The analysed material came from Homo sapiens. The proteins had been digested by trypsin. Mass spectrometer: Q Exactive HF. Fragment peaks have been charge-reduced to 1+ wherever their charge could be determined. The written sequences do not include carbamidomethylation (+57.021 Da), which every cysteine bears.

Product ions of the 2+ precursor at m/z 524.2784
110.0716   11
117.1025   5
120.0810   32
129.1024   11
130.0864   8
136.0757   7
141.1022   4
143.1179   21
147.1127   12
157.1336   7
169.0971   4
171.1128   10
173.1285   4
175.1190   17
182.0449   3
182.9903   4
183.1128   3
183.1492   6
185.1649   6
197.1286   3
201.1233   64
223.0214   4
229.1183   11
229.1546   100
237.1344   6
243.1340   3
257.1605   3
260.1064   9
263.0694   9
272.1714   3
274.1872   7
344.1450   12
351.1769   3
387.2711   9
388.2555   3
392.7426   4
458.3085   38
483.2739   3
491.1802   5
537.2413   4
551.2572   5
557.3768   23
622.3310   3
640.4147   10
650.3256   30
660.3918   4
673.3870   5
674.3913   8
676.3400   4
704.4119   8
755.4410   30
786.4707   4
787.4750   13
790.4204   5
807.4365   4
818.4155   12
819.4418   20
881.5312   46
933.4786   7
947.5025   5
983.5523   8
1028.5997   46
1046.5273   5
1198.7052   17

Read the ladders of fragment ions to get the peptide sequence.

In neutral form, the 2+ precursor at m/z 524.2784 has a mass of 1046.542 Da.

y series read C-terminus first; origin at water plus a proton (19.018):
y1 175.1190: +156.1012 = R
y2 274.1872: +99.0682 = V
y3 387.2711: +113.0839 = L/I
y4 458.3085: +71.0374 = A
y5 557.3768: +99.0683 = V
y6 704.4119: +147.0351 = M(+15.99)
y7 819.4418: +115.0299 = D
Delta mass, final y ion to intact peptide (MH+): 228.11 = a gap that fits D + L/I, or E + V, or M + P (order open)

b series | from N-terminus | start H+ (1.007):
b2 229.1183: +228.1110 = a gap that fits D + L/I, or E + V, or M + P (order open)
b3 344.1450: +115.0267 = D
b4 491.1802: +147.0352 = M(+15.99)

Together the steps give [gap 228.1110]DM[Oxidation]VALVR, with each open stretch written as its mass. L = Leu or Ile.

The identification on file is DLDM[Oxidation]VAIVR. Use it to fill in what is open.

228.1110: DL, 228.111 by calculation
Peptide mass: 1046.543 Da (calculated).

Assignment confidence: high, 99%
Identified fragments:
y(1): 175.1190
a(2): 201.1233
b(2): 229.1183
y(2)-NH3: 257.1605
y(2): 274.1872
b(3): 344.1450
y(3): 387.2711
y(4): 458.3085
b(4): 491.1802
y(5): 557.3768
y(6)-CH4SO: 640.4147
y(6): 704.4119
y(7)-CH4SO: 755.4410
y(7): 819.4418